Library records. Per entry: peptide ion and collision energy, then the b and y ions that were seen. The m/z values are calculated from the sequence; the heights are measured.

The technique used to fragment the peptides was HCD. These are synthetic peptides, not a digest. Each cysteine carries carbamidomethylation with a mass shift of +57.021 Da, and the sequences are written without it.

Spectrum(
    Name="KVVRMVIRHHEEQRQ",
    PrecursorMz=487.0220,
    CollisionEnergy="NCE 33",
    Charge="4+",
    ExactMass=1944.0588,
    ms2={147.076: (3, "y_1"), 303.178: (1, "y_2"), 413.694: (6, "y_6^2"), 431.236: (7, "y_3"), 462.603: (1, "b_11^3"), 482.223: (2, "y_7^2"), 491.821: (1, "b_8^2"), 505.617: (2, "b_12^3"), 540.283: (1, "y_12^3"), 548.303: (1, "b_13^3"), 560.279: (6, "y_4"), 560.350: (1, "b_9^2"), 573.306: (41, "y_13^3"), 600.337: (3, "b_14^3"), 606.329: (100, "y_14^3"), 616.816: (3, "y_9^2"), 628.880: (2, "b_10^2"), 666.350: (1, "y_10^2"), 689.321: (4, "y_5"), 731.870: (2, "y_11^2")}
)

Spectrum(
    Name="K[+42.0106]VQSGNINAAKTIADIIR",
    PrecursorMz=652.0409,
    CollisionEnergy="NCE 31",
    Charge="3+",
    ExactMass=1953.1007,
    ms2={175.119: (7, "y_1"), 270.181: (32, "b_2"), 398.240: (9, "b_3"), 401.287: (16, "y_3"), 465.293: (3, "y_8^2"), 485.272: (1, "b_4"), 500.811: (1, "y_9^2"), 516.314: (4, "y_4"), 536.330: (2, "y_10^2"), 587.351: (16, "y_5"), 593.351: (10, "y_11^2"), 649.893: (6, "y_12^2"), 656.336: (4, "b_6"), 700.435: (12, "y_6"), 706.915: (7, "y_13^2"), 735.425: (29, "y_14^2"), 769.420: (3, "b_7"), 778.941: (70, "y_15^2"), 801.483: (33, "y_7"), 833.960: (36, "b_16^2"), 842.971: (100, "y_16^2"), 892.505: (27, "y_17^2"), 929.578: (20, "y_8"), 1000.615: (18, "y_9"), 1071.652: (11, "y_10"), 1185.695: (21, "y_11"), 1298.779: (3, "y_12"), 1556.875: (1, "y_15")}
)

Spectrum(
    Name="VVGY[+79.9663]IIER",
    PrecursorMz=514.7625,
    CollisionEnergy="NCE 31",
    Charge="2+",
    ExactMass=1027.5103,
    ms2={175.119: (7, "y_1"), 199.144: (12, "b_2"), 256.166: (2, "b_3"), 304.162: (5, "y_2"), 415.694: (3, "y_6^2"), 417.246: (5, "y_3"), 465.228: (9, "y_7^2"), 530.330: (6, "y_4"), 773.359: (5, "y_5"), 830.381: (100, "y_6"), 929.449: (12, "y_7")}
)

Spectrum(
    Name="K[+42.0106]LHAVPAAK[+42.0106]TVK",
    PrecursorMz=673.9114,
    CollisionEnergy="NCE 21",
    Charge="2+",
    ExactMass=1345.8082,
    ms2={147.113: (3, "y_1"), 246.181: (3, "y_2"), 284.197: (8, "b_2"), 347.229: (3, "y_3"), 421.256: (18, "b_3"), 492.293: (20, "b_4"), 517.334: (2, "y_4"), 532.317: (100, "y_10^2"), 551.324: (2, "b_10^2"), 588.859: (7, "y_11^2"), 591.361: (57, "b_5"), 756.461: (59, "y_7"), 855.530: (19, "y_8"), 926.567: (22, "y_9"), 1000.594: (3, "b_9"), 1063.626: (13, "y_10"), 1101.641: (3, "b_10")}
)

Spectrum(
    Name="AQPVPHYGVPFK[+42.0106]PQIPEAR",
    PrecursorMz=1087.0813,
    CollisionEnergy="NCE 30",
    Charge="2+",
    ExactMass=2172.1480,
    ms2={175.119: (6, "y_1"), 200.103: (52, "b_2"), 246.156: (11, "y_2"), 297.156: (25, "b_3"), 396.224: (13, "b_4"), 472.251: (28, "y_4"), 585.336: (3, "y_5"), 612.840: (3, "y_10^2"), 630.336: (6, "b_6"), 793.399: (12, "b_7"), 810.447: (43, "y_7"), 840.946: (6, "y_14^2"), 850.421: (6, "b_8"), 889.473: (77, "y_15^2"), 949.489: (23, "b_9"), 980.552: (5, "y_8"), 987.533: (35, "y_17^2"), 1046.542: (1, "b_10"), 1127.621: (4, "y_9"), 1193.610: (1, "b_11"), 1224.674: (100, "y_10"), 1323.742: (5, "y_11"), 1363.716: (8, "b_12"), 1380.763: (32, "y_12"), 1543.827: (18, "y_13"), 1680.886: (4, "y_14"), 1701.911: (3, "b_15"), 1777.938: (31, "y_15")}
)